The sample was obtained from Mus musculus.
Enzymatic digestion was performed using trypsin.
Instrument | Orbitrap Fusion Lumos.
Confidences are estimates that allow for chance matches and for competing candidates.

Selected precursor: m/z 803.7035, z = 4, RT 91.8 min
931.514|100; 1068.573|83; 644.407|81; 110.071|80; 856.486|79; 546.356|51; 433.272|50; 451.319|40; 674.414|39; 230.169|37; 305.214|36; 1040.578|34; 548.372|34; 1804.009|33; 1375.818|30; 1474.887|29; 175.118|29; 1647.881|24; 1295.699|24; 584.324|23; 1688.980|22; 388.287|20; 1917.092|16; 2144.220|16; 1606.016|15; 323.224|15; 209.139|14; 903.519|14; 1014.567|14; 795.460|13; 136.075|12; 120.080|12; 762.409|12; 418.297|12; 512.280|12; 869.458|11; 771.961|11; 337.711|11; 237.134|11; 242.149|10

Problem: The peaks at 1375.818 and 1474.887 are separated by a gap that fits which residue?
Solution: A difference of 99.069 is observed; it matches valine (V), residue mass 99.068.

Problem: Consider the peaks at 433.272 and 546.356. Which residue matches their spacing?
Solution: Between the peaks lies a gap of 113.084, matching leucine or isoleucine (L/I), for which the residue mass is 113.084.

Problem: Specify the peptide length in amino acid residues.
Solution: A total of 23 residues.

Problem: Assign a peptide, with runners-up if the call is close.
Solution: [+304.2071]-QIQEQHVQIDVDVSK[+304.2071]PDLTAALR
Reliability: 0.99

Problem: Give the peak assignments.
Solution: imm. H = 110.071 | y(1) = 175.118 | int. HV-CO = 209.139 | int. HV = 237.134 | int. IQ = 242.149 | tag ion = 305.214 | b(1) = 433.272 | b(2) = 546.356 | b(7)^2 = 584.324 | y(6) = 644.407 | b(3) = 674.414 | b(10)^2 = 762.409 | y(12)^2 = 795.460 | y(8) = 856.486 | b(12)^2 = 869.458 | a(5) = 903.519 | b(5) = 931.514 | y(16)-NH3^2 = 1014.567 | a(6) = 1040.578 | b(6) = 1068.573 | b(8) = 1295.699 | y(10) = 1375.818 | y(11) = 1474.887 | y(13) = 1688.980 | y(14) = 1804.009 | y(15) = 1917.092 | y(17) = 2144.220

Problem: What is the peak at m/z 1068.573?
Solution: The peak at m/z 1068.573 is the ion b(6), which here means the first 6 residues (QIQEQH), charge 1+.

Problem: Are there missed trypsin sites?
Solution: Count: 0.